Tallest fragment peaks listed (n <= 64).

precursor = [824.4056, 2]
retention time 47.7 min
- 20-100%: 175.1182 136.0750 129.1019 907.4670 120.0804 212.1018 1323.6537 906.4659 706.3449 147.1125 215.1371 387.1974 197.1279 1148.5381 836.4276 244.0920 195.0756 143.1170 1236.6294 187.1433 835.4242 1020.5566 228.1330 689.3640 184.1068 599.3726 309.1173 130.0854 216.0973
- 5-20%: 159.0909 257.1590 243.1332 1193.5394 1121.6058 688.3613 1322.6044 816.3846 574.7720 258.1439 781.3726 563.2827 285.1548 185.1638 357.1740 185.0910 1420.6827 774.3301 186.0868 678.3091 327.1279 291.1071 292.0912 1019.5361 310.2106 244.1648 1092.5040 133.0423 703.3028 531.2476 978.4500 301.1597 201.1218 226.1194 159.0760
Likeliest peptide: NPNSDTIAFSTLPDR (0.99)
Calculated mass: 1646.7900 Da | Precursor error: +4.0 ppm | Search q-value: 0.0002 | Protein match: Uncharacterized protein (PTTT1_LOCUS55612, A0A8J9THA9) | Position in protein: 436-450 | Taxon: Phaeodactylum tricornutum | Precursor neutral mass: 1646.797 Da
Peaks accounted for:
175.1182 → y1
120.0804 → imm(F)
212.1018 → b2
906.4659 → y8
387.1974 → y3
195.0756 → b2-17
835.4242 → y7
184.1068 → a2
309.1173 → b3-17
688.3613 → y6
1019.5361 → y9

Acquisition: The sample originates from Phaeodactylum tricornutum. Recorded for this sample: material: cells. Protease: trypsin. Analysis was carried out on Q Exactive Plus.